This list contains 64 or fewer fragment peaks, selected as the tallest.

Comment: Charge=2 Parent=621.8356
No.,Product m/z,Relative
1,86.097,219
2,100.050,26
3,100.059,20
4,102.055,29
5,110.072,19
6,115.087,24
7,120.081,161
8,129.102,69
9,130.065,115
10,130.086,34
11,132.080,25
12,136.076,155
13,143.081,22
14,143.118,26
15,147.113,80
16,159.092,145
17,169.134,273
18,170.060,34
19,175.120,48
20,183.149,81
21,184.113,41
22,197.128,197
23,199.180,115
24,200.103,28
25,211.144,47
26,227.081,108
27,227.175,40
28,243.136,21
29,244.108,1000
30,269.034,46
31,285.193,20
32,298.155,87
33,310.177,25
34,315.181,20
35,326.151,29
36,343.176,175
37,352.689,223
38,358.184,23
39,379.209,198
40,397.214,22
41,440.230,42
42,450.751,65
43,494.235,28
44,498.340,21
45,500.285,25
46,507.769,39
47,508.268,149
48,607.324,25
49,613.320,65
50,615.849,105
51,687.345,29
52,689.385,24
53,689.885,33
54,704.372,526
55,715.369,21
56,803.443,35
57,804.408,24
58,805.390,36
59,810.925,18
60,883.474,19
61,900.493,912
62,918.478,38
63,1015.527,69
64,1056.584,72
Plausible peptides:
1. WGVPVPLDGFR | 0.99
PTMs: none; Chemical formula: C60H87N15O14; Precursor error: +0.8 ppm; Intensity explained: 71%; Cleavages seen: 9 of 10; Source protein: Methionine--tRNA ligase, cytoplasmic (PSYICH_LOCUS14712, A0A9P0D586); Protein positions: 496-506; Taxon: Psylliodes chrysocephalus
Marked peaks: y1+ +R at 175.120, y3+ +GF at 379.209, y4+ +D at 494.235, y5+ +L at 607.324, y6+ +P at 704.372, y6++ at 352.689, y7+ +V at 803.443, y8+ +P at 900.493, y8++ at 450.751, y9++ +V at 500.285, y10+ +G at 1056.584, b2+ +WG at 244.108, b3+ +V at 343.176, b4+ +P at 440.230, y6-NH3+ at 687.345, y8-NH3+ at 883.474, a3+ at 315.181, parent-NH3++ at 613.320, int VP-CO at 169.134, int PL-CO at 183.149, int VP at 197.128, int PL at 211.144, imm. L/I at 86.097, imm. F at 120.081, imm. W at 159.092

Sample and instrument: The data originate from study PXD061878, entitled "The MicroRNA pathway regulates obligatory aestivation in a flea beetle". Organism(s): Psylliodes chrysocephalus. The study asks whether the microRNA pathway regulates obligatory summer dormancy (aestivation) in the cabbage stem flea beetle. Female adults fed dsRNA against Dicer-1 and Drosha, or control dsRNA against GFP, were sampled before aestivation (5 days) and during aestivation (15 days), with controls also at 30 days. Whole-body proteomes were compared by label-free quantification. Sample details: material: whole body, adult females (pool of 4). The protein sample was treated with trypsin for digestion. Instrument and fragmentation method: Q Exactive, HCD.